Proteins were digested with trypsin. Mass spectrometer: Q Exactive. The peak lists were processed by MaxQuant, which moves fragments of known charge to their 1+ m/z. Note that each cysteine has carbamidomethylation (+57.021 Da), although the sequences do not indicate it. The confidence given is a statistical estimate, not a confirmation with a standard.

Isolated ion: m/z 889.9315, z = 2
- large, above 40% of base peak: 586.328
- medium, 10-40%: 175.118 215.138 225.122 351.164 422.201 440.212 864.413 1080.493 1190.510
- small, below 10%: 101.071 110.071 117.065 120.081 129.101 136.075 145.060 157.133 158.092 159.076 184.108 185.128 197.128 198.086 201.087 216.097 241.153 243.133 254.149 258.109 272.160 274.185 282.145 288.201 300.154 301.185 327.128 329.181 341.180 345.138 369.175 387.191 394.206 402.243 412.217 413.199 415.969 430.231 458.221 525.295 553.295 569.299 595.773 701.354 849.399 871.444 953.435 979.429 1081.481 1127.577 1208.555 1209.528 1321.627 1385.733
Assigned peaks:
  586.328 y5
  440.212 b5-H2O
  1080.493 y9
  215.138 a2
  225.122 b2-H2O
  864.413 y7
  175.118 y1
  1208.555 y10
  369.175 b4-H2O
  198.086 internal SQ-H2O
  458.221 b5
  243.133 b2
  701.354 y6
  412.217 internal PSQV
  979.429 y8
  553.295 b6-H2O
  329.181 internal LGSA
  136.075 immonium Y
  327.128 internal QTD-H2O
  345.138 internal QTD
  274.185 y2
  569.299 y5-NH3
  1321.627 y11
  216.097 internal SQ
  157.133 internal AI-CO
  430.231 a5
  117.065 internal GS-CO
  145.060 internal GS
  300.154 b3
  158.092 y1-NH3
  595.773 y10-H2O++
  159.076 internal SA
  282.145 b3-H2O
  387.191 b4
  185.128 internal AI
  402.243 y3
  272.160 a3
  101.071 immonium Q
Potential peptides:
- ELGSAIQTDYDPSQVR (almost certain)
Mods: none | Molecular formula: C75H119N21O29 | Calculated mass: 1777.8483 Da | Observed mass: 1777.848 Da | Residues the ladder does not order: E1-L2, P12-S13